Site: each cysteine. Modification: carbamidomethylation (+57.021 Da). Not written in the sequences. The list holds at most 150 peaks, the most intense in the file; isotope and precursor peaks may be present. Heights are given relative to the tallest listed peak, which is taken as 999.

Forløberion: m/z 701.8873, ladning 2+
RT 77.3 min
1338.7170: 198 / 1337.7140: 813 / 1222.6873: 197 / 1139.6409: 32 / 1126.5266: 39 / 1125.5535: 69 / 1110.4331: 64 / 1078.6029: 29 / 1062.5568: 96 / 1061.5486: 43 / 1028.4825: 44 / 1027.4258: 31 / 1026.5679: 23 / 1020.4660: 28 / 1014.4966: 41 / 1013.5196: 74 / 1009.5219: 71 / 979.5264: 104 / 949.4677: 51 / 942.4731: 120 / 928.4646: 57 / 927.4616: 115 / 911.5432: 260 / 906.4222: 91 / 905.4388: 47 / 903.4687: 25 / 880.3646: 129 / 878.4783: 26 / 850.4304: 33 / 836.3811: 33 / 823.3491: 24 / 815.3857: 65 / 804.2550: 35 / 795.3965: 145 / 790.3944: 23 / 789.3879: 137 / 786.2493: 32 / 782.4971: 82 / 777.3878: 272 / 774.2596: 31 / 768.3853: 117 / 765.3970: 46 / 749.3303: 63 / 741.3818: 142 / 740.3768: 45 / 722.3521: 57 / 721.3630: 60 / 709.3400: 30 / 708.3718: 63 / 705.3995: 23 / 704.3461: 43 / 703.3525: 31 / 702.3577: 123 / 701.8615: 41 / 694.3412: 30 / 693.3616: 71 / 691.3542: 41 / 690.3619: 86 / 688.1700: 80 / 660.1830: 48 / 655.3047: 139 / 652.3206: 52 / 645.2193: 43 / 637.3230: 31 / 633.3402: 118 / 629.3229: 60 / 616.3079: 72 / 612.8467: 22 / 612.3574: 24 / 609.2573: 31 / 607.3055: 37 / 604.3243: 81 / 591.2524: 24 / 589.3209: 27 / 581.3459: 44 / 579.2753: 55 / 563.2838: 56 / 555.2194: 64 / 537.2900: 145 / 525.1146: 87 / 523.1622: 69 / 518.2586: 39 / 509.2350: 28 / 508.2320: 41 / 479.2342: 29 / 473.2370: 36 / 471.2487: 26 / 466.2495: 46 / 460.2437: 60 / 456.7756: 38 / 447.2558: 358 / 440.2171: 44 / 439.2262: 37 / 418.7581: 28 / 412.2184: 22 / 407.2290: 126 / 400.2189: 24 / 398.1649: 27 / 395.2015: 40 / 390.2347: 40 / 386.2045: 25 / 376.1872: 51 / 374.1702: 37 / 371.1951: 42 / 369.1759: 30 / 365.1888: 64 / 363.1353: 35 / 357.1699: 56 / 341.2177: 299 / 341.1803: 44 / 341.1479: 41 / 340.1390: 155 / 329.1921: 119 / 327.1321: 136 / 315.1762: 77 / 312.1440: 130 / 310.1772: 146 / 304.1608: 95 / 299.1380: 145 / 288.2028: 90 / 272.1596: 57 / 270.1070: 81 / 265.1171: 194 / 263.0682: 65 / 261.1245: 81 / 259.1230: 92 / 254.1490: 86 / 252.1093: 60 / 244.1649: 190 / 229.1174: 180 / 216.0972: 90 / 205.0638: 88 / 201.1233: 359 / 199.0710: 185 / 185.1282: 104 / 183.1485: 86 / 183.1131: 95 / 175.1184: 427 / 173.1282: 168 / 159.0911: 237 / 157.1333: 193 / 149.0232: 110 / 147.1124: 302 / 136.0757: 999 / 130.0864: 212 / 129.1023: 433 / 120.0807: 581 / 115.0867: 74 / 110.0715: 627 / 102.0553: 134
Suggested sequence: IDIENIHNLPPK, strong
Modified residues: none
Precursor mass error: -1.1 ppm
Matched intensity: 19%
Bond coverage: 7 of 11
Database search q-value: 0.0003
From protein: Phosphatidylinositol transfer protein (A0A3Q0KMP2)
Location: 134-145
Organism: Schistosoma mansoni
Precursor neutral mass: 1401.760 Da
Residues whose order the peaks leave open: I1-D2, I3-E4, N5-I6, H7-N8
Explained peaks: y1 147.1124, y2 244.1649, y3 341.2177, y6 705.3995, b2 229.1174, b4 471.2487, b8 949.4677, b9 1062.5568, y1-H2O 129.1023, y1-NH3 130.0864, a2 201.1233, immonium E 102.0553, immonium H 110.0715

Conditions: Sample: Schistosoma mansoni. Sample details: material: male head; time: adult, 45 days after mouse infection; sex: male. Protein cleavage by trypsin.